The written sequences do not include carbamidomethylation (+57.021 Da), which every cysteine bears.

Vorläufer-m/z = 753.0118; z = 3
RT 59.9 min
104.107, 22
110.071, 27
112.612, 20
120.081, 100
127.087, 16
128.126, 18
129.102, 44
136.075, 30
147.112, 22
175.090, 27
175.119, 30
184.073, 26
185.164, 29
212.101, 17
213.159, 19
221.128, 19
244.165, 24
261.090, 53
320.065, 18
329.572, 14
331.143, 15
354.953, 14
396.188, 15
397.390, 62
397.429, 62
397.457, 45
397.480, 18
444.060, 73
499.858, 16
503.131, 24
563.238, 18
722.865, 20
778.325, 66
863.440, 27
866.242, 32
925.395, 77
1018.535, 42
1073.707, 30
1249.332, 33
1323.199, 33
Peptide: AMQVGGNQNALTFFSQNNCR
ID confidence: fairly confident, 90%
Could also be: none
Chemical formula: C93H145N31O31S2 | Taxon: Schistosoma mansoni | Stretches of unproven order: A1-Q3, V4-F13, S15-Q16, N17-C19
Identified fragments: [(120.08, "Imm-F"), (925.40, "y7"), (778.33, "y6"), (175.12, "y1"), (175.09, "a2"), (563.24, "y4"), (331.14, "b3")]

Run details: Sample: Schistosoma mansoni. Sample details: material: esophageal fragment of adult worm; time: adult, 45 days after mouse infection. Digestion enzyme: trypsin. Data acquired on Q Exactive HF.